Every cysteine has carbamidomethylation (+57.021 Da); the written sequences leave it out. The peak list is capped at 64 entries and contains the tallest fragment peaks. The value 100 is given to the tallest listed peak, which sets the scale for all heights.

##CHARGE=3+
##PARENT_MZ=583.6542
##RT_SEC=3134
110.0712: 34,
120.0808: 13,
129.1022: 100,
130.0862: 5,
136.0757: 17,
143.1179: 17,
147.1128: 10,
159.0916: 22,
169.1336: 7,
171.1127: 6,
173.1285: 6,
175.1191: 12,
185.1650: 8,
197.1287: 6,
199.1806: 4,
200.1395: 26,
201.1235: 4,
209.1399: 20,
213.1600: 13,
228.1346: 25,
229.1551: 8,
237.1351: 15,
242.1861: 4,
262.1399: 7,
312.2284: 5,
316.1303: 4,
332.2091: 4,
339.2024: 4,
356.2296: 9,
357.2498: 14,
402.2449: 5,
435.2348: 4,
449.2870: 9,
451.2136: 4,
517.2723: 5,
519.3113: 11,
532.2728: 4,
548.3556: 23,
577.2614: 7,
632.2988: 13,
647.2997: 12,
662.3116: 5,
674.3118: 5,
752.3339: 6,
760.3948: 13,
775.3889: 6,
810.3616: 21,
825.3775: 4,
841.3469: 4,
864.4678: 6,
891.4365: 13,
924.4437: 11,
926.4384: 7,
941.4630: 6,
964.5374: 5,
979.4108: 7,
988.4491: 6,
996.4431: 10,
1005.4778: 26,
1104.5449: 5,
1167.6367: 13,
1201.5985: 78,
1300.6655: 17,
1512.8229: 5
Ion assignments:
  175.1191 y1 +R
  402.2449 y3 +QV
  517.2723 y4 +D
  632.2988 y5 +D
  760.3948 y6 +K
  891.4365 y7 +M
  1005.4778 y8 +N
  1104.5449 y9 +V
  1201.5985 y10 +P
  1300.6655 y11 +V
  1512.8229 y13 +IV
  237.1351 b2 +HV
  449.2870 b4 +IV
  548.3556 b5 +V
  988.4491 y8-17
  332.2091 b3-18
  209.1399 a2
  312.2284 int VIV
  110.0712 immonium H
Possible sequences:
#1 HVIVVPVNMKDDQVR, 0.99
Modified residues: none
Elemental formula: C76H129N23O22S
Theoretical neutral mass: 1747.9403 Da
Error: +0.3 ppm
Matched intensity: 38%
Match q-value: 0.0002
Cleavage: one end was not made by the enzyme

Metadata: Enzyme used for proteolysis: trypsin. Instrument = Orbitrap Exploris 480.